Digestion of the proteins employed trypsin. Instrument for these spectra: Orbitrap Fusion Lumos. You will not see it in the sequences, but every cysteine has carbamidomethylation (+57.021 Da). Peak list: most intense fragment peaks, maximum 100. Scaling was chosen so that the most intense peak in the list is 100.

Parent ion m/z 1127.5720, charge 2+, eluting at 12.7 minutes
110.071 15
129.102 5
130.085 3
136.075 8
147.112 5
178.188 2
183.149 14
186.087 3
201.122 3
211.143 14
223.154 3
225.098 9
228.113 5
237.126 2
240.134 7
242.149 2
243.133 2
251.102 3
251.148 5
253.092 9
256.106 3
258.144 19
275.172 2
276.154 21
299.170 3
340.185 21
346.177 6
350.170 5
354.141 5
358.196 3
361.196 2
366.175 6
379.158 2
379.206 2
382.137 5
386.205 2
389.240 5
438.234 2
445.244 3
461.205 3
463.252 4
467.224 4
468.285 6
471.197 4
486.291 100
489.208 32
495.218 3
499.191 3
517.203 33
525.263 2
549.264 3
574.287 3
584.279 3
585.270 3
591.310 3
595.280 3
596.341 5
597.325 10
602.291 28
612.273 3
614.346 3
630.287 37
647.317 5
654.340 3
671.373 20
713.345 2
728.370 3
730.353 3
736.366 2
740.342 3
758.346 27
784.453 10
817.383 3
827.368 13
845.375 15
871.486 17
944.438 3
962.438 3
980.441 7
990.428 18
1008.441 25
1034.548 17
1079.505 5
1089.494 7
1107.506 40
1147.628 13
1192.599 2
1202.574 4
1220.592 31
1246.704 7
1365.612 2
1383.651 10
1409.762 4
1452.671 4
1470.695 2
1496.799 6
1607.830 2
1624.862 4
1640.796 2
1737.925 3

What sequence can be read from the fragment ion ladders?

The neutral mass of the precursor (m/z 1127.5720, 2+) is 2253.129 Da.

y ladder, read from the C-terminal end, beginning with water plus a proton (19.018):
y1 147.112: +128.094 = K
y2 276.154: +129.042 = E
y3 389.240: +113.086 = L/I
y4 486.291: +97.051 = P
y5 614.346: +128.055 = Q
y6 671.373: +57.027 = G
y7 784.453: +113.080 = L/I
y8 871.486: +87.033 = S
y9 1034.548: +163.062 = Y
y10 1147.628: +113.080 = L/I
y11 1246.704: +99.076 = V
y12 1409.762: +163.058 = Y
y13 1496.799: +87.037 = S
y14 1624.862: +128.063 = Q
Going from the last y ion to the whole peptide (MH+): 629.27 = unidentified residues

From a start of one proton (1.007), the b ions read from the N-terminal end:
b 517.203: +516.196 = unidentified residues
b 630.287: +113.084 = L/I
b 758.346: +128.059 = Q
b 845.375: +87.029 = S
b 1008.441: +163.066 = Y
b 1107.506: +99.065 = V
b 1220.592: +113.086 = L/I
b 1383.651: +163.059 = Y
b 1470.695: +87.044 = S
b 1640.796: +170.101 = a mass that would fit A + V, or G + L/I

The steps fix (516.196 Da)LQSYVLYSLGQPLEK, where a mass stands for residues that they leave open. Read L as L or I.

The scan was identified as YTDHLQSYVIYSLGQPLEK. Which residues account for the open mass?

516.196 = YTDH (calculated 516.197)
The whole peptide comes to 2253.132 Da, against 2253.129 measured.

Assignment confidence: 99%
Annotated peaks: 486.291 [y4] | 1107.506 [b9] | 630.287 [b5] | 517.203 [b4] | 489.208 [a4] | 1220.592 [b10] | 602.291 [b10-NH3++] | 758.346 [b6] | 1008.441 [b8] | 276.154 [y2] | 340.185 [int PLE] | 671.373 [y6] | 258.144 [y2-H2O] | 990.428 [b8-H2O] | 1034.548 [y9] | 871.486 [y8] | 110.071 [immonium H] | 845.375 [b7] | 211.143 [int PL] | 183.149 [int PL-CO] | 1147.628 [y10] | 827.368 [b7-H2O] | 784.453 [y7] | 1383.651 [b11] | 597.325 [y5-NH3] | 225.098 [int DH-CO] | 253.092 [int DH] | 136.075 [immonium Y] | 1089.494 [b9-H2O] | 980.441 [a8] | 1246.704 [y11] | 468.285 [y4-H2O] | 1496.799 [y13] | 366.175 [int DHL] | 354.141 [int TDH] | 129.102 [y1-H2O] | 389.240 [y3] | 350.170 [int SYV] | 251.148 [int HL] | 596.341 [y5-H2O] | 147.112 [y1] | 1624.862 [y14] | 467.224 [int TDHL] | 1202.574 [b10-H2O] | 1452.671 [b12-H2O] | 463.252 [int SYVI] | 1409.762 [y12] | 201.122 [int SL] | 654.340 [y6-NH3] | 251.102 [int SY] | 740.342 [b6-H2O] | 223.154 [int HL-CO] | 614.346 [y5] | 612.273 [b5-H2O] | 817.383 [a7] | 1737.925 [y15] | 130.085 [y1-NH3] | 730.353 [a6] | 499.191 [b4-H2O] | 186.087 [int GQ] | 299.170 [int LGQ] | 243.133 [int LE] | 386.205 [int SLGQ] | 1192.599 [a10] | 1607.830 [y14-NH3] | 242.149 [int LQ] | 379.206 [int HLQ] | 1470.695 [b12] | 379.158 [int QSY] | 237.126 [a2] | 1640.796 [b14]